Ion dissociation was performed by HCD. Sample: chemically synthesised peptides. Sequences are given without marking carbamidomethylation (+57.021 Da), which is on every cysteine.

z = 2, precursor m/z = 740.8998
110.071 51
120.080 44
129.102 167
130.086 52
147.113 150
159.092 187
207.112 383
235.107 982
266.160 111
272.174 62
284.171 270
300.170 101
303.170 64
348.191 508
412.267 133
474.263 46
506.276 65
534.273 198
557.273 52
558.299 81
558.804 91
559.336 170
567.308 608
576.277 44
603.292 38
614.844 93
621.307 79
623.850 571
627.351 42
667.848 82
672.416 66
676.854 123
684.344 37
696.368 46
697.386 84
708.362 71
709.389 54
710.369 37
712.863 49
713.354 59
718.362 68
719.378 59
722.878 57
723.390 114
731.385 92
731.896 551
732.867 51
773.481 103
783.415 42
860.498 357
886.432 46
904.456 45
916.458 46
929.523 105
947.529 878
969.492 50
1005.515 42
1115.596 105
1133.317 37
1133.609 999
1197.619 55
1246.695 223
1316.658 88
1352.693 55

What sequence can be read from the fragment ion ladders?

Neutral mass 1479.785 Da (precursor m/z 740.8998, 2+).

From the C-terminus, the y series, with water plus one proton (19.018) as its origin:
y1 147.113: +128.095 = K
y2 284.171: +137.058 = H
y3 412.267: +128.096 = K
y4 559.336: +147.069 = F
y5 672.416: +113.080 = L/I
y7 860.498: +188.082 = a gap that fits S + T (order open)
y8 947.529: +87.031 = S
y9 1133.609: +186.080 = W
y10 1246.695: +113.086 = L/I
From the final y ion to the full peptide (MH+): 234.10 = a gap that fits A + Y, or F + S, or H + P (order open)

The b ladder begins at 1.007 (a proton) and is read from the N-terminus:
b2 235.107: +234.100 = a gap that fits A + Y, or F + S, or H + P (order open)
b3 348.191: +113.084 = L/I
b4 534.273: +186.082 = W
b5 621.307: +87.034 = S
b? 1197.619: +576.312 = residues not identified by this step
Step from the final b ion to the whole peptide (MH+ - H2O): 265.16 = a gap that fits H + K (order open)

Putting the steps together: [234.100 Da]LWS[188.082 Da]LFKHK. This is not a full sequence. I and L are not distinguished.

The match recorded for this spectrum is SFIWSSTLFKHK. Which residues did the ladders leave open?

234.100: SF, 234.100 by calculation
188.082: ST, 188.080 by calculation
Total: 1479.787 Da calculated, 1479.785 Da from the precursor.

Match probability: 0.99
Peak labels:
1133.609 → y9+
235.107 → b2+
947.529 → y8+
567.308 → y9++
623.850 → y10++
731.896 → p-H2O++
348.191 → b3+
207.112 → a2+
860.498 → y7+
284.171 → y2+
1246.695 → y10+
534.273 → b4+
159.092 → imm W
559.336 → y4+
129.102 → y1-H2O+
147.113 → y1+
412.267 → y3+
266.160 → y2-H2O+
1115.596 → y9-H2O+
929.523 → y8-H2O+
300.170 → int(IW)
614.844 → y10-H2O++
558.804 → y9-H2O++ isotope
697.386 → y11++
667.848 → b11++
558.299 → y9-H2O++
621.307 → b5+
672.416 → y5+
506.276 → a4+
272.174 → int(IW-CO)
1197.619 → b10+
130.086 → y1-NH3+
110.071 → imm H
904.456 → b8-H2O+
120.080 → imm F
603.292 → b5-H2O+